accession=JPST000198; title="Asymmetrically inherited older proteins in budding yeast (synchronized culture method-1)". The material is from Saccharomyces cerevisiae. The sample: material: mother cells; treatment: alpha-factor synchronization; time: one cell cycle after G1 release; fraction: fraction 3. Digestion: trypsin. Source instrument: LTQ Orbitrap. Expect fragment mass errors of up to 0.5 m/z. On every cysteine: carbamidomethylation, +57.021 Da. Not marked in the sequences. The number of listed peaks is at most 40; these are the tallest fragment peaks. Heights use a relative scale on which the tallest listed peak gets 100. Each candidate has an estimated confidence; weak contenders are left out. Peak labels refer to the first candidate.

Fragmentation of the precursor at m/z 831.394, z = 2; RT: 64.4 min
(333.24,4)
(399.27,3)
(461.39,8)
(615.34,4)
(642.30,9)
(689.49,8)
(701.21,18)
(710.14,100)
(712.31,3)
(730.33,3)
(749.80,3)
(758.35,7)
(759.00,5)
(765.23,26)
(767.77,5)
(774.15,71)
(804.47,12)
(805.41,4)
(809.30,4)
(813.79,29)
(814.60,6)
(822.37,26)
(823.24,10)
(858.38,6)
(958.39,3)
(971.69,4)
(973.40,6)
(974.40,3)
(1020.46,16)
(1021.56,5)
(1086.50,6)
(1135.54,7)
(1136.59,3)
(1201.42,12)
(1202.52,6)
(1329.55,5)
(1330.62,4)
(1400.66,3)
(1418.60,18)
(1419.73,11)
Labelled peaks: y2 (333.24), y3 (461.39), y5 (689.49), y6 (804.47), y8 (1020.46), y9 (1135.54), y11 (1418.60), y11^2 (710.14), y12^2 (774.15), b5 (642.30), b7 (858.38), b8 (973.40), b9 (1086.50), b10 (1201.42), b11 (1329.55), b12^2 (758.35), y11-H2O (1400.66), prec-H2O^2 (822.37), y6 isotope (805.41), b8 isotope (974.40), y8 isotope (1021.56), y9 isotope (1136.59), b10 isotope (1202.52), b11 isotope (1330.62), y11 isotope (1419.73)
Proposed peptide: DKPWDTDDIDKWK
P(correct): 99%
Formula: C75H108N18O25
Cleavages seen: 10 of 12